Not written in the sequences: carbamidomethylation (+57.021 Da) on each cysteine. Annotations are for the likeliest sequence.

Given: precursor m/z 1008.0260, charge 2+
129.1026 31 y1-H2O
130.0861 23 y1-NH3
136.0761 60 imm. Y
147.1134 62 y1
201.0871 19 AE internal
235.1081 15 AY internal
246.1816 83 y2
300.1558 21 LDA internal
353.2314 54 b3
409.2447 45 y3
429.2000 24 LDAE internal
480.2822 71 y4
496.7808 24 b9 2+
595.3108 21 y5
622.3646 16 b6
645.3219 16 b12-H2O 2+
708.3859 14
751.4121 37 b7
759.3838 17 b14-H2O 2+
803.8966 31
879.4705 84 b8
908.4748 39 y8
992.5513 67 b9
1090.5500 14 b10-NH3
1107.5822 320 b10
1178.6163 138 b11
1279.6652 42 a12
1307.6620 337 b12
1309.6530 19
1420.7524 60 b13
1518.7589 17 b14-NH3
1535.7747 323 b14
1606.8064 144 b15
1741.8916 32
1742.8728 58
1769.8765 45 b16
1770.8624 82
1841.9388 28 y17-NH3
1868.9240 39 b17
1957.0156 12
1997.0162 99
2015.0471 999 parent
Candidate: RPVPTAEQLDAELDAYVK
Estimated confidence: very high
Mods: none
Calculated monoisotopic mass: 2014.0371 Da
Precursor mass error: +0.2 ppm
Matched intensity: 91%
Bonds covered: 13 of 17
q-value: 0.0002
Measured neutral mass: 2014.037 Da

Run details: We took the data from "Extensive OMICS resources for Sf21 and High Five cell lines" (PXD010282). The study covers Spodoptera frugiperda and Trichoplusia ni. Recorded for this sample: strain: High Five; material: cells; extract: tryptic peptides, high pH reversed-phase prefractionated; method: MaxQuant Andromeda peak list, HCD FTMS. Protein digestion was performed with trypsin. These are deconvoluted peaks, so an ion of higher charge, the precursor included, can appear at its 1+ m/z.